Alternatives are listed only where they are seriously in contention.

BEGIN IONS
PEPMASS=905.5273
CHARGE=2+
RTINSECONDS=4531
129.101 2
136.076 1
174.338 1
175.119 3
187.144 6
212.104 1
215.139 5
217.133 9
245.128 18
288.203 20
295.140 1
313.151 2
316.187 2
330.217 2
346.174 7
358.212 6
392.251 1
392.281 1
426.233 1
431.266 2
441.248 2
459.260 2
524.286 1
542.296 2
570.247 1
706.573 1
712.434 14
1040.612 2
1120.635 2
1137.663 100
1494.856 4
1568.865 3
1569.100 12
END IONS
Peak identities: y1 +R (175.12); y2 +I (288.20); y6 (712.43); y9 +NTI (1040.61); y10 +P (1137.66); y13 +PFI (1494.86); b2 +TI (215.14); b3 +T (316.19); y10-NH3 (1120.64); b5-H2O (542.30); a2 (187.14); internal PN (212.10); internal PF-CO (217.13); internal PF (245.13); internal PNT-H2O (295.14); internal PNT (313.15); internal TPF (346.17); internal PFI (358.21); internal IPNT (426.23); internal ITPF (459.26)
Candidates:
#1 TITPFIPNTIPVIDIR | 90%
Formula: C85H140N20O23
Protein: ethanolamine kinase (A0A3Q0KCM7)
Protein's organism: Schistosoma mansoni
Observed mass: 1809.040 Da
Stretches of unproven order: T1-I2, P4-I6, N8-I10, P11-D14

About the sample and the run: In terms of species, the sample is from Schistosoma mansoni. The digestion used trypsin.